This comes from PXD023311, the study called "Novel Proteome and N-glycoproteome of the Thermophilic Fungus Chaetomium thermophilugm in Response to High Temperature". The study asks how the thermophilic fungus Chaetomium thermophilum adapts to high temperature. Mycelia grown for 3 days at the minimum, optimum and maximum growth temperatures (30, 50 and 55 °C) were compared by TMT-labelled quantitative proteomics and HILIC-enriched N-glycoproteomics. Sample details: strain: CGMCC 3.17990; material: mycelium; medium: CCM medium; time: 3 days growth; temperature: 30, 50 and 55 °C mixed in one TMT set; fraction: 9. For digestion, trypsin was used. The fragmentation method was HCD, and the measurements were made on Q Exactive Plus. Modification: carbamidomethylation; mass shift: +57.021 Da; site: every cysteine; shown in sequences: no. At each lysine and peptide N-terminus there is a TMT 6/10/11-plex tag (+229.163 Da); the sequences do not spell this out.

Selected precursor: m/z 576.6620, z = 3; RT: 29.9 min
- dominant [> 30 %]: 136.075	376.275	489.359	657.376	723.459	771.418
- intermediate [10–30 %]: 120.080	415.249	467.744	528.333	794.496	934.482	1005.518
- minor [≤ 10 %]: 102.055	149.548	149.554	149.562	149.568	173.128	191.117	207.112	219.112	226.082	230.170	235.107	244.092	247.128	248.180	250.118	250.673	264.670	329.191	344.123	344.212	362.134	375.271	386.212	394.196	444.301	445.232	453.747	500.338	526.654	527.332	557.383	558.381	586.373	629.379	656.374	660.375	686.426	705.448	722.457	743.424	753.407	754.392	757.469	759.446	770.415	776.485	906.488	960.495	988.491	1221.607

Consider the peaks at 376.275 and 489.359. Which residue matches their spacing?
Observed difference: 113.084. Matching residue: leucine or isoleucine (L/I). Residue mass: 113.084.

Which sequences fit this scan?
NALENYAFSLK
Estimated confidence: confident, 99%
Runners-up: none

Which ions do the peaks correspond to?
- 376.275: y(1)
- 489.359: y(2)
- 723.459: y(4)
- 794.496: y(5)
- 344.212: b(1)
- 415.249: b(2)
- 528.333: b(3)
- 657.376: b(4)
- 771.418: b(5)
- 934.482: b(6)
- 1005.518: b(7)
- 558.381: y(3)-H2O
- 705.448: y(4)-H2O
- 776.485: y(5)-H2O
- 753.407: b(5)-H2O
- 754.392: b(5)-NH3
- 988.491: b(7)-NH3
- 1221.607: b(9)-H2O
- 500.338: a(3)
- 629.379: a(4)
- 743.424: a(5)
- 906.488: a(6)
- 191.117: AF-CO internal
- 207.112: YA-CO internal
- 219.112: AF internal
- 226.082: EN-H2O internal
- 235.107: YA internal
- 244.092: EN internal
- 102.055: Imm-E
- 120.080: Imm-F
- 136.075: Imm-Y
- 230.170: whole tag

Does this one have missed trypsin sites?
Missed cleavages: none.

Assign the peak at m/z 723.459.
The peak at m/z 723.459 is assigned to y(4), which represents the last 4 residues (FSLK), charge 1+.

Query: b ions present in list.
b1, b2, b3, b4, b5, b6 and b7.